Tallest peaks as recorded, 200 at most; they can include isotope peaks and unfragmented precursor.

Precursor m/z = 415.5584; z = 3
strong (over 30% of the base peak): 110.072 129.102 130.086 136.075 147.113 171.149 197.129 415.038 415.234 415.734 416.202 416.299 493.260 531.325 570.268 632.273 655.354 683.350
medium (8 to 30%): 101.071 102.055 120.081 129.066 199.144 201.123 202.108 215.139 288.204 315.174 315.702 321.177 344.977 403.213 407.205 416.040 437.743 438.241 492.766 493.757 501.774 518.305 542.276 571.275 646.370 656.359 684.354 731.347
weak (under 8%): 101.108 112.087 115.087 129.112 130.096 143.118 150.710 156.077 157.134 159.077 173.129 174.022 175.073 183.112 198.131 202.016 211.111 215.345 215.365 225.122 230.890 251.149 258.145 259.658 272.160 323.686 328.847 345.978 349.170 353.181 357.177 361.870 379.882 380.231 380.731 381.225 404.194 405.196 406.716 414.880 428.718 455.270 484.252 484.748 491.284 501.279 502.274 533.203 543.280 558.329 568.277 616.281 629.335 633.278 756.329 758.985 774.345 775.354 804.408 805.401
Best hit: EIQDLQSRQK (secure, 99%)
PTMs: none
Calculated mass: 1243.6521 Da
Share of listed intensity explained: 32%
Bond coverage: 6 of 9
From protein: Serine/threonine-protein kinase WNK1 (Wnk1, P83741)
Protein's organism: Mus musculus
Order taken from the database: E1-I2, S7-Q9
Fragment annotation: 147.113 [y1]; 518.305 [y4]; 259.658 [y4^2+]; 646.370 [y5]; 323.686 [y5^2+]; 380.231 [y6^2+]; 437.743 [y7^2+]; 501.774 [y8^2+]; 129.102 [y1-H2O]; 130.086 [y1-NH3]; 258.145 [y2-NH3]; 501.279 [y4-NH3]; 251.149 [y4-NH3^2+]; 629.335 [y5-NH3]; 315.174 [y5-NH3^2+]; 492.766 [y8-H2O^2+]; 493.260 [y8-NH3^2+]; 225.122 [b2-H2O]; 353.181 [b3-H2O]; 102.055 [a1]; 215.139 [a2]; 357.177 [int(IQD)]; 101.071 [imm. Q]; 101.108 [imm. K]; 112.087 [imm. R-NH3]; 438.241 [y7^2+ M+1]; 493.757 [y8-NH3^2+ M+1]; 502.274 [y8^2+ M+1]

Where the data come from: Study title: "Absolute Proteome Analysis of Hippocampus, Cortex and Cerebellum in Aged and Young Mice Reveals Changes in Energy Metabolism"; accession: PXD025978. Taxonomy: Mus musculus. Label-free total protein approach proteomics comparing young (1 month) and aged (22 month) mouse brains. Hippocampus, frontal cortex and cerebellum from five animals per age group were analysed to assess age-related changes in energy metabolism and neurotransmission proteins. The sample: strain: C57BL/10J; extract: SDS lysate, MED FASP LysC and trypsin digest. Digested with trypsin. Note that the data were acquired on Q Exactive HF with HCD fragmentation.